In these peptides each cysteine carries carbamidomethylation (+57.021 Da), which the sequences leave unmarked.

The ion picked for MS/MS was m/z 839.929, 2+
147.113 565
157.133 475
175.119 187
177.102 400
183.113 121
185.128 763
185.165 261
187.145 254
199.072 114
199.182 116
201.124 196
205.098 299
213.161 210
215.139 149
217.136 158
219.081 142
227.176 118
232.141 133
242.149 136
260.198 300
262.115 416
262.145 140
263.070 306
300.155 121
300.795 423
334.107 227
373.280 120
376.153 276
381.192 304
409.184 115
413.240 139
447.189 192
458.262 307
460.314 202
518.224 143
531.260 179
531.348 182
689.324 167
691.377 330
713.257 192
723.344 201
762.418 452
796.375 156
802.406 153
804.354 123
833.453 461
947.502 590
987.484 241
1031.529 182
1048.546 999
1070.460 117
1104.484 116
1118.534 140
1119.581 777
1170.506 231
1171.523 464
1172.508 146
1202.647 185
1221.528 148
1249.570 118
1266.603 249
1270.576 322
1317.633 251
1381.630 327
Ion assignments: 147.113: y1; 157.133: a2; 183.113: int SL-H2O; 185.128: b2; 199.182: int LL-CO; 201.124: int SL; 219.081: int M(ox)A; 227.176: int LL; 260.198: y2; 263.070: int DM(ox); 300.155: int ALD; 334.107: int DM(ox)A; 373.280: y3; 376.153: int LDM(ox); 413.240: b4; 447.189: int ALDM(ox); 460.314: y4; 531.348: y5; 691.377: y6; 762.418: y7; 833.453: y8; 947.502: y9; 1031.529: y10-NH3; 1048.546: y10; 1119.581: y11; 1266.603: y12; 1381.630: y13
First choice: LALDM(ox)ATNAACASLLK 99%
PTMs: oxidation on M5 | Molecular formula: C70H123N19O24S2 | Bond coverage: 14 of 15 | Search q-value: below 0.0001 | From protein: Osteoclast-stimulating factor 1 (Ostf1, Q6P686) | Organism: Rattus norvegicus | Residues whose order the peaks leave open: L1-A2

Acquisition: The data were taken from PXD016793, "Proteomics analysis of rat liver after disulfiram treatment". Sample from Rattus norvegicus. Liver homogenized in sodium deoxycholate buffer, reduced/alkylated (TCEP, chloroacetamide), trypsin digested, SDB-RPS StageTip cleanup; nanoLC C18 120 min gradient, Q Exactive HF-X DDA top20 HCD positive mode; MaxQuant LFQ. Conditions of this sample: strain: Sprague-Dawley; material: liver; treatment: none (standard diet alone); dose: 0 mg/kg body weight; medium: standard diet; time: 12 weeks. Protease for the digest: trypsin. The data were collected using HCD fragmentation.